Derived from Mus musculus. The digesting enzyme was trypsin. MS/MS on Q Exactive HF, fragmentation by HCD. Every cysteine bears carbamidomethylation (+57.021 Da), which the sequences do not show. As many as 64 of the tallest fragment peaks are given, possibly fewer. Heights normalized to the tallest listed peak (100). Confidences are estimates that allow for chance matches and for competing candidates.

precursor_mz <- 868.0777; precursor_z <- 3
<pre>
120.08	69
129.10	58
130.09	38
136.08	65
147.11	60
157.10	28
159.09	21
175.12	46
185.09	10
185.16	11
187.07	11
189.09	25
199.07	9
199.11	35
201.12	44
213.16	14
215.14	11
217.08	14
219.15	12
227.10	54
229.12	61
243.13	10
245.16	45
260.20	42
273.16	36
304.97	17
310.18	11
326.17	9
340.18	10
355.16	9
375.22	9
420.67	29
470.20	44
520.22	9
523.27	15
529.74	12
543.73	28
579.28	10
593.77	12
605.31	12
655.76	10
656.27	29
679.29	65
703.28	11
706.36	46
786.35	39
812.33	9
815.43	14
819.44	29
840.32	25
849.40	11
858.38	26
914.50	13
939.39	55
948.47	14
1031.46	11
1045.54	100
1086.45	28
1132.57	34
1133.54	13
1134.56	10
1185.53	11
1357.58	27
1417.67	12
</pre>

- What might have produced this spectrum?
  1) DTSN(deam)HFHVFVGDLSPEITTEDIK (confidence 0.90)

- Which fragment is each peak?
  147.11 = y1, 260.20 = y2, 375.22 = y3, 605.31 = y5, 706.36 = y6, 819.44 = y7, 1045.54 = y9, 523.27 = y9(2+), 1132.57 = y10, 217.08 = b2, 840.32 = b7, 420.67 = b7(2+), 939.39 = b8, 470.20 = b8(2+), 1086.45 = b9, 543.73 = b9(2+), 1185.53 = b10, 1357.58 = b12, 679.29 = b12(2+), 129.10 = y1-18, 130.09 = y1-17, 199.07 = b2-18, 189.09 = a2, 812.33 = a7, 157.10 = int VG, 185.09 = int SP, 199.11 = int PE-28, 201.12 = int LS, 215.14 = int IT, 227.10 = int PE, 229.12 = int DL, 243.13 = int EI, 340.18 = int PEI, 120.08 = Imm-F

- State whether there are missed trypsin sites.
  No site was missed.

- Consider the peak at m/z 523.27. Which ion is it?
  m/z 523.27 is assigned as y9(2+), that is, the last 9 residues (PEITTEDIK), charge 2+.